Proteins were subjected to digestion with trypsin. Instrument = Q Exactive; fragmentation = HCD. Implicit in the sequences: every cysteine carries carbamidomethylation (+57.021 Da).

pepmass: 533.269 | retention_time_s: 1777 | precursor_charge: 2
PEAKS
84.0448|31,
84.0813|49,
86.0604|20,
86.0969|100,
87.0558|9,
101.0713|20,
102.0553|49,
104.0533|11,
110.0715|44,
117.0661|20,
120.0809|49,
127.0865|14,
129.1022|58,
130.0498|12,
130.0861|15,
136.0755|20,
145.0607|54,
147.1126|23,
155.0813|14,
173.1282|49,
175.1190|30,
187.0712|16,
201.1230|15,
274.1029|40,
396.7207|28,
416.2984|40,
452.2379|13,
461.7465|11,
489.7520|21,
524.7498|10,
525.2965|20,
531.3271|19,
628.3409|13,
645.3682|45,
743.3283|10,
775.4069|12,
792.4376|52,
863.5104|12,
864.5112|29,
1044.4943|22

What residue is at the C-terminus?
K, lysine.

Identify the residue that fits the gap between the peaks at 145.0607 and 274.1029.
Gap 129.0422: glutamate (E), residue mass 129.0426.

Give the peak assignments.
147.1126 -> y1, 416.2984 -> y3, 531.3271 -> y4, 645.3682 -> y5, 792.4376 -> y6, 396.7207 -> y6++, 489.7520 -> y8++, 145.0607 -> b2, 274.1029 -> b3, 129.1022 -> y1-H2O, 130.0861 -> y1-NH3, 628.3409 -> y5-NH3, 775.4069 -> y6-NH3, 452.2379 -> y7-H2O++, 117.0661 -> a2, 524.7498 -> precursor-NH3++, 187.0712 -> GE internal, 84.0448 -> E-H2O immonium, 84.0813 -> K-NH3 immonium, 86.0969 -> L/I immonium, 87.0558 -> N immonium, 102.0553 -> E immonium, 120.0809 -> F immonium

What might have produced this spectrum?
SGEFNDLRK [0.99]